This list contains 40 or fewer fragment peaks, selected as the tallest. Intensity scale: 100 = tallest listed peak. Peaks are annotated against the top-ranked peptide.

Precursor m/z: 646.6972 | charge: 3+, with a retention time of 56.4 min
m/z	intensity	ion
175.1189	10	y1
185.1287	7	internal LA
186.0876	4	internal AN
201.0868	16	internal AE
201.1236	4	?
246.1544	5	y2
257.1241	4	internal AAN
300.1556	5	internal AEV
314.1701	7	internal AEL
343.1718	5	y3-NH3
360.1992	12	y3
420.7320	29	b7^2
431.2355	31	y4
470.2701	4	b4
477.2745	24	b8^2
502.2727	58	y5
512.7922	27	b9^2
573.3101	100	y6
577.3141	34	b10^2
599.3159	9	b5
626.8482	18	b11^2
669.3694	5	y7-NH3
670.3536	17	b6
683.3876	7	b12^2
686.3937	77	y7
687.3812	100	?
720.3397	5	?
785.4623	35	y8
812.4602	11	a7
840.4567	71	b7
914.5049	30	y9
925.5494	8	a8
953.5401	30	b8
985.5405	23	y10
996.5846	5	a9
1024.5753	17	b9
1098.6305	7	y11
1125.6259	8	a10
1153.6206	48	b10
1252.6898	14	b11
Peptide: RAELEAK[Acetyl]LAEVLAAANAR (confidence 90%)
Modifications: acetylation on K7 | Theoretical neutral mass: 1937.0694 Da | Error: +0.2 ppm | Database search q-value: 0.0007 | Measured neutral mass: 1937.070 Da | Order not shown by the fragments: R1-L4

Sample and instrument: Sample details: method: data-dependent acquisition. The proteins had been digested by trypsin. Spectra were acquired by HCD fragmentation.